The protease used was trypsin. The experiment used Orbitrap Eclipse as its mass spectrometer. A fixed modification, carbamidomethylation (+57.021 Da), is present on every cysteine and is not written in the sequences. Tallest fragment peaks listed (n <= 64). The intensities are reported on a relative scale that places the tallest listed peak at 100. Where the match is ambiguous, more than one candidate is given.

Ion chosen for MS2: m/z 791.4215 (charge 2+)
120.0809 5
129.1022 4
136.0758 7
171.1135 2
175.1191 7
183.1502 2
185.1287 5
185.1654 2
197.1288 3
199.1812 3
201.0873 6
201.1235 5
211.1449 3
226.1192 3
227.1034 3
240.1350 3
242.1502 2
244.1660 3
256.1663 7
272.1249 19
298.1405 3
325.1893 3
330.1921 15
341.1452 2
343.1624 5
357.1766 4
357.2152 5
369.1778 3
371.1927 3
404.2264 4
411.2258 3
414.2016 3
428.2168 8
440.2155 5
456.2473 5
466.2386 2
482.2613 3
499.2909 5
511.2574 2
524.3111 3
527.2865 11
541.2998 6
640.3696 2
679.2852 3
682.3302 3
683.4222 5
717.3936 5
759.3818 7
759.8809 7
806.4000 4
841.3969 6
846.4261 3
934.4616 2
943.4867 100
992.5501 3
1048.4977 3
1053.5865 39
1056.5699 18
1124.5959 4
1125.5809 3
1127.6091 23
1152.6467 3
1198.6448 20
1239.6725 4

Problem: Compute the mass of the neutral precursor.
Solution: The value is 1580.828 Da, the product of (m/z − 1.00728) and 2.

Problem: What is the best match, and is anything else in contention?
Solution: AEAASVPSWPQILGR, probability 99%

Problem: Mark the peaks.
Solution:
y9	1053.5865
b3	272.1249
y1	175.1191
b2	201.0873
b4	343.1624
y6	683.4222
y11	1239.6725
int(SVPS)	371.1927
y10	1152.6467
b6-H2O	511.2574